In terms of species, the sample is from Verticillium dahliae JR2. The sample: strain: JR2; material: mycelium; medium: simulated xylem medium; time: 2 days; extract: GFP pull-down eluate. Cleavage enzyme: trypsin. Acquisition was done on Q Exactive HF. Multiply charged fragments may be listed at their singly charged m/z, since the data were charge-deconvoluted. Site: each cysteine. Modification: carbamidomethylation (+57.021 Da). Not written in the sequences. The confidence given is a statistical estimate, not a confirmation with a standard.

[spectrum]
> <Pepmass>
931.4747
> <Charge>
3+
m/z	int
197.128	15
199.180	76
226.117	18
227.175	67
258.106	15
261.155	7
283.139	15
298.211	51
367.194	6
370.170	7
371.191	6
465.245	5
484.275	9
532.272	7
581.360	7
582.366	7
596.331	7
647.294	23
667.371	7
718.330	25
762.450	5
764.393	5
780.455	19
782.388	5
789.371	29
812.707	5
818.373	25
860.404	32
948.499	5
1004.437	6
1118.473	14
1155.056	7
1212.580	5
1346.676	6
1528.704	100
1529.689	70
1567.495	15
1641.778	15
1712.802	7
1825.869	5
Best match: IIAADPQ[Deamidated]GSILALPEALNADHANEGYK - 80%; another sequence or form - 20%
Assigned peaks:
199.18  a2
227.18  b2
258.11  AAD internal
298.21  b3
367.19  y3
371.19  IAAD internal
484.28  b5
818.37  y7
1004.44  y9
1118.47  y10
1155.06  y22(2+)
1212.58  y23(2+)
1528.70  y14
1641.78  y15
1712.80  y16
1825.87  y17